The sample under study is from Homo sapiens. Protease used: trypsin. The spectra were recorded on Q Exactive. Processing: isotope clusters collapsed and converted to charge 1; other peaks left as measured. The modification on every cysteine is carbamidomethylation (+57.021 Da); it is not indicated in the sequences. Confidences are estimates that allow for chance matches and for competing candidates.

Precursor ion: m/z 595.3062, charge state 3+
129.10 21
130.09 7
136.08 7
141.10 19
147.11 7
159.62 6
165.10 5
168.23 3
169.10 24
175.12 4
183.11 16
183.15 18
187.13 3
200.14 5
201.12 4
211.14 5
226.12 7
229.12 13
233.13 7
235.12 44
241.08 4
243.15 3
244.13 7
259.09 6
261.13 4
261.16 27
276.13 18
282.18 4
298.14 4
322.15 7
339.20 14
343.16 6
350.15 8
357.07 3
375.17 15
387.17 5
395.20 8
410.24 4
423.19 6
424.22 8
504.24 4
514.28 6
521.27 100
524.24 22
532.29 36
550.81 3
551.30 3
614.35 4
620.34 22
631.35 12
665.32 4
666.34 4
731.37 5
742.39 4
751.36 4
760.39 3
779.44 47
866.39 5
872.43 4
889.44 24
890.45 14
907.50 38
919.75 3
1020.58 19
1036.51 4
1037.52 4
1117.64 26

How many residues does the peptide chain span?
A total of 15 residues.

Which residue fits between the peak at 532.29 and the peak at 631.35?
The two peaks differ by 99.06; this matches valine (V), residue mass 99.07.

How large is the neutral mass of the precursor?
In daltons, 1782.897, from (m/z − 1.00728) × 3.

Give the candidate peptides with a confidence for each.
{"PHSPIVEEFQVPYNK": 0.99}

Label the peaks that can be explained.
129.10 is y1-H2O | 130.09 is y1-NH3 | 136.08 is imm. Y | 147.11 is y1 | 183.15 is int PI-CO | 201.12 is int VE-CO | 211.14 is int PI | 229.12 is int VE | 235.12 is b2 | 241.08 is int EE-H2O | 243.15 is y2-H2O | 244.13 is y2-NH3 | 259.09 is int EE | 261.16 is y2 | 276.13 is int FQ | 322.15 is b3 | 375.17 is int PYN | 424.22 is y3 | 504.24 is y4-NH3 | 514.28 is b5-H2O | 521.27 is y4 | 532.29 is b5 | 620.34 is y5 | 631.35 is b6 | 731.37 is y6-NH3 | 742.39 is b7-H2O | 760.39 is b7 | 889.44 is b8 | 1036.51 is b9

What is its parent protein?
Complement C1s subcomponent (C1S, P09871), residues 91 to 105.

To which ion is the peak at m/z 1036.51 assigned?
Identity of m/z 1036.51: b9 - the first 9 residues (PHSPIVEEF), charge 1+.